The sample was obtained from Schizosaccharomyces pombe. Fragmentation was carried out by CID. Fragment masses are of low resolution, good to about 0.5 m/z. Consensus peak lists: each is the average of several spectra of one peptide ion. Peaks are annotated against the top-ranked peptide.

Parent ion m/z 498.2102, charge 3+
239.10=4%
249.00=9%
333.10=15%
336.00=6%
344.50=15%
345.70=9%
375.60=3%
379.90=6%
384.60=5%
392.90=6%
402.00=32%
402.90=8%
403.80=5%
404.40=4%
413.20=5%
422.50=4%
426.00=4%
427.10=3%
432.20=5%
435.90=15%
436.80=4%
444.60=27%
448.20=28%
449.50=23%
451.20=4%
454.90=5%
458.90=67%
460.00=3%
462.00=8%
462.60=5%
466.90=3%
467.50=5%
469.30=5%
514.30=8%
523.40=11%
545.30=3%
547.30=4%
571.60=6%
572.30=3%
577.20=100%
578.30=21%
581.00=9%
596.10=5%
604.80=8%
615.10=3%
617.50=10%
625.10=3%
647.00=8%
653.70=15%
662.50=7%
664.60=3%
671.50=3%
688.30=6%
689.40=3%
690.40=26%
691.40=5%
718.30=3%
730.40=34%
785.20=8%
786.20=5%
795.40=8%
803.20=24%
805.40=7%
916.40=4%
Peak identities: 333.10 [y2]; 448.20 [y3]; 577.20 [y4]; 690.40 [y5]; 805.40 [y6]; 604.80 [y9++]; 688.30 [b5]; 344.50 [b5++]; 803.20 [b6]; 402.00 [b6++]; 916.40 [b7]; 458.90 [b7++]; 523.40 [b8++]; 581.00 [b9++]; 785.20 [b6-H2O]; 578.30 [y4 M+1]; 691.40 [y5 M+1]
Possible peptides:
#1 FHC(+57.02)QDDIEDWK: 99%
Modified residues: carbamidomethylation on C3 | Formula: C65H89N17O22S | Calculated mass: 1491.6089 Da | Intensity explained: 54% | Cleavages seen: 6 of 10 | Source protein: UDP-glucose:glycoprotein glucosyltransferase (gpt1, Q09140) | Position in protein: 402-412